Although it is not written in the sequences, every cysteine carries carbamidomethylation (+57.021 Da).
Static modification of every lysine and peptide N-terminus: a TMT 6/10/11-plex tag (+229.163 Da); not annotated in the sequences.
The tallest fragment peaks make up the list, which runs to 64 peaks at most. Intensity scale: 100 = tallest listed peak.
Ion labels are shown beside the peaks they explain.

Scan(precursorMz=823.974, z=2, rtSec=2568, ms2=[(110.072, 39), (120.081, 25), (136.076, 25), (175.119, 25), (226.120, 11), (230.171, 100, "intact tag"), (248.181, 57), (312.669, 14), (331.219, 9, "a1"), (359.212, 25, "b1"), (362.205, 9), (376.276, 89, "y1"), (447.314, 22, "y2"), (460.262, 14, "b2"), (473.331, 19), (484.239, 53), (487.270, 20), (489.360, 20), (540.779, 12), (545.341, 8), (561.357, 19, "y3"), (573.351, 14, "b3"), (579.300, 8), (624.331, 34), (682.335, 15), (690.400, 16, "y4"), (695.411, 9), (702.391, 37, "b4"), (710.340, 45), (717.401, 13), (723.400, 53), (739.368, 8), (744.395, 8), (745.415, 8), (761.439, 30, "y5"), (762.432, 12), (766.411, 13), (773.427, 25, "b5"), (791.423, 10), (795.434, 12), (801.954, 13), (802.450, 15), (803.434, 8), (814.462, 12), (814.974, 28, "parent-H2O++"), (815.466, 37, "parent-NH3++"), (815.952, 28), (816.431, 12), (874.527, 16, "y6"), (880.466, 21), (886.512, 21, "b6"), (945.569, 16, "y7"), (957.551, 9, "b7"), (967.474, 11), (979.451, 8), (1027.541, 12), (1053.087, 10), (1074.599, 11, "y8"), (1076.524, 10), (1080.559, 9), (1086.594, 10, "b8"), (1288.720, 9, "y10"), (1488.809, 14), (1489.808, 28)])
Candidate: ETLEAIAENAK, confident, 99%
Theoretical neutral mass: 1645.9292 Da | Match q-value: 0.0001 | Precursor neutral mass: 1645.933 Da

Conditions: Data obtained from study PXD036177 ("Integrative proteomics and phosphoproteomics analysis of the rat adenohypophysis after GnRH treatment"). The sample analysed here came from Rattus norvegicus. Sample conditions: material: adenohypophysis; multiplexed conditions: negative control and GnRH (gonadorelin) treated. Peptides were produced with trypsin as the protease. MS instrument: Q Exactive HF | fragmentation: HCD.